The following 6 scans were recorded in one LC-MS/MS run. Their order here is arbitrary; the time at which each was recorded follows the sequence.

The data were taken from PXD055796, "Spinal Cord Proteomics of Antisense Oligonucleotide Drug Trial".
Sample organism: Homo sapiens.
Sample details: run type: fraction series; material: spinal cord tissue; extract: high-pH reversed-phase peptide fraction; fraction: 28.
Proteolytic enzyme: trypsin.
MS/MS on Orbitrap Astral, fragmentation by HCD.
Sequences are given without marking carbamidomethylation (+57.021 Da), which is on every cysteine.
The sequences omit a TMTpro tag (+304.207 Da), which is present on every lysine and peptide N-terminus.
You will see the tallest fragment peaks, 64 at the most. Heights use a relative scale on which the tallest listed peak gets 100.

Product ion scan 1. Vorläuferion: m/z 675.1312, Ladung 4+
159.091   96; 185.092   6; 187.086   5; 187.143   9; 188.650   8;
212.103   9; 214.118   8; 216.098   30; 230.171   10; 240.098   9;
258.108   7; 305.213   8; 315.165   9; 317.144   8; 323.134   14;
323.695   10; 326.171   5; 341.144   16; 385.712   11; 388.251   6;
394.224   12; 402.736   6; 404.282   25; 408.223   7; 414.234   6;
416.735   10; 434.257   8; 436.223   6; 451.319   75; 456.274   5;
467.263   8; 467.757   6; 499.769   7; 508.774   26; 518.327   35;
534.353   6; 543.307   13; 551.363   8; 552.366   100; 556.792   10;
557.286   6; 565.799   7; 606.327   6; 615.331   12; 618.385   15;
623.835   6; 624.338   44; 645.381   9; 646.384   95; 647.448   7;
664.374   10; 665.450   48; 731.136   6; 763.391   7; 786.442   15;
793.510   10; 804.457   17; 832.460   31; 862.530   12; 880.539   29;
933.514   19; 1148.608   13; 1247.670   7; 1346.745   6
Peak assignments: 451.32 y1 +K; 552.37 y2 +T; 665.45 y3 +L; 793.51 y4 +Q; 880.54 y5 +S; 404.28 b1 +V; 518.33 b2 +N; 646.38 b3 +Q; 832.46 b4 +W; 933.51 b5 +T; 1148.61 b7 +TN; 1247.67 b8 +V; 1346.75 b9 +V; 534.35 y2-H2O; 647.45 y3-H2O; 388.25 y4-H2O(2+); 862.53 y5-H2O; 618.39 a3; 214.12 NV internal; 216.10 TN internal; 240.10 EQ-H2O internal; 258.11 EQ internal; 315.17 TNV internal; 317.14 TTN internal; 414.23 TNVV internal; 159.09 W immonium; 305.21 cleaved tag
Best hit: VNQWTTNVVEQTLSQLTK, 0.99
Elution time: 15.4 minutes

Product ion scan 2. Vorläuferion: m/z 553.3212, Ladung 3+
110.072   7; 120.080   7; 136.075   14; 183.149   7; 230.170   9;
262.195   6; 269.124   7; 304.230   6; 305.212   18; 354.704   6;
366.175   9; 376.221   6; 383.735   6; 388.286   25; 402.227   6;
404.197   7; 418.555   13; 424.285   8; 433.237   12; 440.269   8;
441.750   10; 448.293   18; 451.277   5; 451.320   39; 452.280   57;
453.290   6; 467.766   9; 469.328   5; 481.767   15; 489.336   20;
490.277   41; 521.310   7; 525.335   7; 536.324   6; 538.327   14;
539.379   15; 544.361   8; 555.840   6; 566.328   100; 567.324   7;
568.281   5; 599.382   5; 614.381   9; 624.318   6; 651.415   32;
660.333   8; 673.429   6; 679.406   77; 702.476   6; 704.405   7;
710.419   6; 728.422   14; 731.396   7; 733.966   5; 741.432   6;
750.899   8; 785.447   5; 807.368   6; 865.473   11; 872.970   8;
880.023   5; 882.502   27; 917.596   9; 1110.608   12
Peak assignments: 451.32 y1 +K; 614.38 y2 +Y; 728.42 y3 +N; 785.45 y4 +G; 882.50 y5 +P; 441.75 y5(2+); 490.28 y6(2+) +P; 452.28 b1 +F; 566.33 b2 +N; 679.41 b3 +L; 865.47 y5-NH3; 433.24 y5-NH3(2+); 481.77 y6-NH3(2+); 424.29 a1; 538.33 a2; 651.42 a3; 269.12 PGN internal; 366.18 PPGN internal; 120.08 F immonium; 136.08 Y immonium; 305.21 cleaved tag
Best hit: FNLPPGNYK, 0.99
Elution time: 7.6 minutes

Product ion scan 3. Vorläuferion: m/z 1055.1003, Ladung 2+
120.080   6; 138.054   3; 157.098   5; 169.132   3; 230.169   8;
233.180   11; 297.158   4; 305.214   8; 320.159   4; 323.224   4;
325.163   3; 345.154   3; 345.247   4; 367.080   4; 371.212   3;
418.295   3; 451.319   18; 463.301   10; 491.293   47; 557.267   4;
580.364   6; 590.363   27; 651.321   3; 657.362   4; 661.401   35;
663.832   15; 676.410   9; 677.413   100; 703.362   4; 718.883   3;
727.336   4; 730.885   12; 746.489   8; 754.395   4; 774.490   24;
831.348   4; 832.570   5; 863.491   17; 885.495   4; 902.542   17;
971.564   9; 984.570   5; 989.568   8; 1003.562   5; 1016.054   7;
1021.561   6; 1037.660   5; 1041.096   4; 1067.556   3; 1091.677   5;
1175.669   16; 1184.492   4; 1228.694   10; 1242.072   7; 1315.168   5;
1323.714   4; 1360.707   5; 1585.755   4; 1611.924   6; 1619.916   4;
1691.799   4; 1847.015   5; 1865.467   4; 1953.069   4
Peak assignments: 451.32 y1 +K; 580.36 y2 +E; 677.41 y3 +P; 863.49 y4 +W; 1021.56 y6 +SA; 491.29 b1 +W; 590.36 b2 +V; 661.40 b3 +A; 774.49 b4 +I; 902.54 b5 +Q; 989.57 b6 +S; 1175.67 b8 +VS; 1003.56 y6-H2O; 971.56 b6-H2O; 1228.69 b9-H2O; 463.30 a1; 746.49 a4; 345.15 SAW internal; 305.21 cleaved tag
Best hit: WVAIQSVSAWPEK, 0.99
Elution time: 12.6 minutes

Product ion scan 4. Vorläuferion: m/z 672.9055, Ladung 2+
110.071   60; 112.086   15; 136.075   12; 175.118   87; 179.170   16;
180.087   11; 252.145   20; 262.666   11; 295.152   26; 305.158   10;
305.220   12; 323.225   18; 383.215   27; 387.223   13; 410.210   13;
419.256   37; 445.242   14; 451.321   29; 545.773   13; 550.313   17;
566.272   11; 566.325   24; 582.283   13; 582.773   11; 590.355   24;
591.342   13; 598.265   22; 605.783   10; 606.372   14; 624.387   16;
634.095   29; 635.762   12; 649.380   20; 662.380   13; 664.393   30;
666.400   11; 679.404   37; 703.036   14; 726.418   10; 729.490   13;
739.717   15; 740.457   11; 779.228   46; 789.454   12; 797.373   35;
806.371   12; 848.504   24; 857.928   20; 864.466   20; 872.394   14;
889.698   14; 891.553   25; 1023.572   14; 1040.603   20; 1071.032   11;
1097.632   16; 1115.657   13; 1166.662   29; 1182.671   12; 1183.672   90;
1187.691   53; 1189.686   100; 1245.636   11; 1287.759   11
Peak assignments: 175.12 y1 +R; 383.22 y3 +AH; 666.40 y6 +VLA; 419.26 b1 +N; 566.33 b2 +F; 679.40 b3 +L; 891.55 b5 +VL; 295.15 y2-NH3; 550.31 y5-NH3; 649.38 y6-NH3; 662.38 b3-NH3; 664.39 precursor-NH3(2+); 110.07 H immonium; 112.09 R-NH3 immonium
Best hit: NFLVLAAHR, 0.99
Elution time: 6.1 minutes

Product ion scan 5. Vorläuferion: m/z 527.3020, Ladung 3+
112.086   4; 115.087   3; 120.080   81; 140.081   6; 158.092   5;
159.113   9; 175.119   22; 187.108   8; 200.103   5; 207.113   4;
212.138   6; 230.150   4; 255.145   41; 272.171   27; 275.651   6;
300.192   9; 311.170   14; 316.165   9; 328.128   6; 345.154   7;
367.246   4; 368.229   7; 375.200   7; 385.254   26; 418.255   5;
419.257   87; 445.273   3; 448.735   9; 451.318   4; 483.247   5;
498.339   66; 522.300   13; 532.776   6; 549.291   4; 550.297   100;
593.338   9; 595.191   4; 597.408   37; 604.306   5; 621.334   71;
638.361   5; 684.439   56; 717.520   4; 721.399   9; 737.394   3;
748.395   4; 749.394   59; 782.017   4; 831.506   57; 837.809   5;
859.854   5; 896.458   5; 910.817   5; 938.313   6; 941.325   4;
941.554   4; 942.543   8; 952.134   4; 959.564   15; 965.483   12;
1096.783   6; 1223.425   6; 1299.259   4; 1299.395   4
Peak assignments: 175.12 y1 +R; 272.17 y2 +P; 385.25 y3 +L; 498.34 y4 +L; 597.41 y5 +V; 684.44 y6 +S; 831.51 y7 +F; 959.56 y8 +Q; 419.26 b1 +N; 550.30 b2 +M; 621.33 b3 +A; 749.39 b4 +Q; 896.46 b5 +F; 158.09 y1-NH3; 255.15 y2-NH3; 367.25 y3-H2O; 368.23 y3-NH3; 941.55 y8-H2O; 942.54 y8-NH3; 604.31 b3-NH3; 965.48 b6-H2O; 522.30 a2; 593.34 a3; 721.40 a4; 159.11 SV-CO internal; 187.11 SV internal; 200.10 AQ internal; 300.19 SVL internal; 112.09 R-NH3 immonium; 120.08 F immonium
Best hit: NMAQFSVLLPR, 0.99
Elution time: 11.4 minutes

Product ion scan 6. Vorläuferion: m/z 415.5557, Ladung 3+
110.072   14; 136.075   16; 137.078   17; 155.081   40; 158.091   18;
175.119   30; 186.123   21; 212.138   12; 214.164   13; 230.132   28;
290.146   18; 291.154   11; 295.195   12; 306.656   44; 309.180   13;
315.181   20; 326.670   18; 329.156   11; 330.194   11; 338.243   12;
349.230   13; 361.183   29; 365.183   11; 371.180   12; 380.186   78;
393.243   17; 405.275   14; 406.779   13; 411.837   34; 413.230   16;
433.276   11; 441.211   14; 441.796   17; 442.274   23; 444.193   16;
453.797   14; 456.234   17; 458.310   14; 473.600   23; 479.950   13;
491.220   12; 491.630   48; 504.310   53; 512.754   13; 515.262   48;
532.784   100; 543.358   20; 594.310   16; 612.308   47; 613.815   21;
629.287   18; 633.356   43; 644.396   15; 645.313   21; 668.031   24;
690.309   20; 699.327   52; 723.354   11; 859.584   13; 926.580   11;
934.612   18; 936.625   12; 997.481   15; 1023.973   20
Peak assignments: 175.12 y1 +R; 361.18 y3 +GE; 515.26 y5 +GP; 612.31 y6 +P; 306.66 y6(2+); 371.18 y7(2+) +E; 433.28 b2 +AG; 504.31 b3 +A; 633.36 b4 +E; 158.09 y1-NH3; 441.21 y4-NH3; 594.31 y6-H2O; 723.35 y7-H2O; 405.28 a2
Best hit: AGAEPGPGER, 0.98
Elution time: 1.5 minutes